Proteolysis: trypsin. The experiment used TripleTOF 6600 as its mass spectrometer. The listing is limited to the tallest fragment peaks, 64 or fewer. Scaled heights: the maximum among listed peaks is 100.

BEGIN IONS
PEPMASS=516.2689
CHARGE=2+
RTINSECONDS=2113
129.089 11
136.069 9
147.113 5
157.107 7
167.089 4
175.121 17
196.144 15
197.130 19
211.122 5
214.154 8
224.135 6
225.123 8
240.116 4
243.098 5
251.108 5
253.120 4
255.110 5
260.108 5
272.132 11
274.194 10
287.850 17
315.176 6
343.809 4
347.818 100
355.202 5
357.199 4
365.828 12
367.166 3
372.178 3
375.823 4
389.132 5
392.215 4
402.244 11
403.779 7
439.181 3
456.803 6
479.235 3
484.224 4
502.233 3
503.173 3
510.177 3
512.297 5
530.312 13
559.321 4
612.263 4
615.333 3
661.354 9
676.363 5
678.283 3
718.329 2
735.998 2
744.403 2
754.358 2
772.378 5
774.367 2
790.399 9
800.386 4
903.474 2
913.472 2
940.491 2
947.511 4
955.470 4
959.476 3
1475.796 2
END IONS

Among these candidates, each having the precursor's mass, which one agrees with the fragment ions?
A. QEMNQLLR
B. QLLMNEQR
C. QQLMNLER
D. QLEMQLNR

The answer is D, QLEMQLNR. For the b and y ions, the match counts are 2 for A, 3 for B, 2 for C and 7 for D.

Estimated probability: 0.99
Fragment assignments: 175.121 y1, 214.154 a2, 225.123 b2-17, 272.132 y2-17, 402.244 y3, 484.224 b4-18, 502.233 b4, 512.297 y4-18, 530.312 y4, 661.354 y5, 772.378 y6-18, 790.399 y6, 903.474 y7